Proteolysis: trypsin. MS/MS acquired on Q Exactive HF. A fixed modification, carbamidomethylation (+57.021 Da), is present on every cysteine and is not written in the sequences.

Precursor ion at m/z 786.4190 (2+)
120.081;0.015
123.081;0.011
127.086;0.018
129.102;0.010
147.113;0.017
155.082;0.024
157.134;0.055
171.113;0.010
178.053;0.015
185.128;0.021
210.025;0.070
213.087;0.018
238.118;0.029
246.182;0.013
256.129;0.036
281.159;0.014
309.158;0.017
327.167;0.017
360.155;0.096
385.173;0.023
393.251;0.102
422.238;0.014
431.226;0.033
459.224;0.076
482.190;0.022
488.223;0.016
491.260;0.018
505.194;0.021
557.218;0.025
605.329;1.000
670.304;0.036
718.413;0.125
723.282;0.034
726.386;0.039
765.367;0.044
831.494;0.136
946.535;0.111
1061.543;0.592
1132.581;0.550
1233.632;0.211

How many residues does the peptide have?
The peptide has 15 residues.

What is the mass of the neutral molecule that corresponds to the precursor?
1570.823 Da, obtained as 2 × (m/z − 1.00728).

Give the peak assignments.
| m/z | ion |
|---|---|
| 120.08 | Imm-F |
| 127.09 | internal GP-CO |
| 129.10 | y(1)-H2O |
| 147.11 | y(1) |
| 155.08 | internal GP |
| 157.13 | a(2) |
| 171.11 | internal IG |
| 185.13 | b(2) |
| 213.09 | internal PD |
| 238.12 | internal GPT-H2O |
| 246.18 | y(2) |
| 256.13 | internal GPT |
| 327.17 | internal GPTA |
| 360.16 | internal PDF |
| 385.17 | internal PTAD |
| 393.25 | y(3) |
| 422.24 | b(5)-H2O |
| 459.22 | internal PDFV |
| 605.33 | y(5) |
| 718.41 | y(6) |
| 831.49 | y(7) |
| 946.54 | y(8) |
| 1061.54 | y(9) |
| 1132.58 | y(10) |
| 1233.63 | y(11) |

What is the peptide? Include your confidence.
{"AIGPTADDLLPDFVK": "very high, 99%"}

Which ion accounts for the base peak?
The ion y(5) gives the peak at m/z 605.329; it corresponds to the last 5 residues (PDFVK), charge 1+.

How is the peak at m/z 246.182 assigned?
For m/z 246.182, the assignment is y(2): the last 2 residues (VK), charge 1+.

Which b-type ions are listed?
b2.